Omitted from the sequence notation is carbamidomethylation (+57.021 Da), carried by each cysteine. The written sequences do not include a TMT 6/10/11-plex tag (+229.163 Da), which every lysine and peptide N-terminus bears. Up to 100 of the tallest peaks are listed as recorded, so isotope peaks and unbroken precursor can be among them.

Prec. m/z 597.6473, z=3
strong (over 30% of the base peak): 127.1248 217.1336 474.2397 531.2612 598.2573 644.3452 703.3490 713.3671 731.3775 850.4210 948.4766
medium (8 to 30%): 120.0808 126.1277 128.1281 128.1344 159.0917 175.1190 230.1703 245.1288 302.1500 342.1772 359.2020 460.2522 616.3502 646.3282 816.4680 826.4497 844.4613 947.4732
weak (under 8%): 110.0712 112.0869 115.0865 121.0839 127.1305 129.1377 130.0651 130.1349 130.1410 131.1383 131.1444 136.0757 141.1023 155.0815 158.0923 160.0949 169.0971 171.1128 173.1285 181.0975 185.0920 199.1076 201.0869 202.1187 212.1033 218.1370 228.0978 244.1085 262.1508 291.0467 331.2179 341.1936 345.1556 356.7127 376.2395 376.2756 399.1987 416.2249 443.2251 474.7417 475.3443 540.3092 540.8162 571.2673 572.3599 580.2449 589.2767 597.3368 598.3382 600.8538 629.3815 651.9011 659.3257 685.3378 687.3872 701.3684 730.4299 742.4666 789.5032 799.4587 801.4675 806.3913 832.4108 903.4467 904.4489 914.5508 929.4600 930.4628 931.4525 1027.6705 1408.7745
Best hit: EDGLSLPFGWTPSR
Probability: 99%
Modifications: only the fixed ones
Calculated monoisotopic mass: 1789.9202 Da
Bond coverage: 12 of 13
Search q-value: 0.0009
Precursor neutral mass: 1789.920 Da
Peptide ends: one end was not made by the enzyme
Peak labels:
112.0869 immonium R-17
120.0808 immonium F
121.0839 immonium F isotope
126.1277 tag reporter
127.1248 tag reporter
127.1305 tag reporter
128.1281 tag reporter
128.1344 tag reporter
129.1377 tag reporter
130.1349 tag reporter
130.1410 tag reporter
131.1383 tag reporter
131.1444 tag reporter
158.0923 y1-17
159.0917 immonium W
160.0949 immonium W isotope
171.1128 int GL
175.1190 y1
181.0975 int TP-18
185.0920 int PS
199.1076 int TP
217.1336 int PF-28
218.1370 int PF-28 isotope
230.1703 cleaved tag
244.1085 int GW
245.1288 int PF
262.1508 y2
302.1500 int PFG
331.2179 a1
341.1936 y3-18
342.1772 y3-17
345.1556 int GWT
359.2020 y3
443.2251 y4-17
460.2522 y4
474.2397 b2
531.2612 b3
589.2767 int PFGWT
616.3502 a4
644.3452 b4
646.3282 y5
685.3378 y6-18
703.3490 y6
713.3671 b5-18
731.3775 b5
816.4680 a6
826.4497 b6-18
832.4108 y7-18
844.4613 b6
850.4210 y7
929.4600 y8-18
947.4732 y8

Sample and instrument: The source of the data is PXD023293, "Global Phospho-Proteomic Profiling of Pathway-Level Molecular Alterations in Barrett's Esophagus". The material is from Homo sapiens. Sample conditions: material: esophageal biopsy; multiplexed: Barrett's esophagus, paired adjacent normal and non-Barrett's control biopsies. The digest was prepared with trypsin. Tandem mass spectra were obtained on Q Exactive HF-X. Fragments with a clear isotope pattern were recalculated as singly charged ions.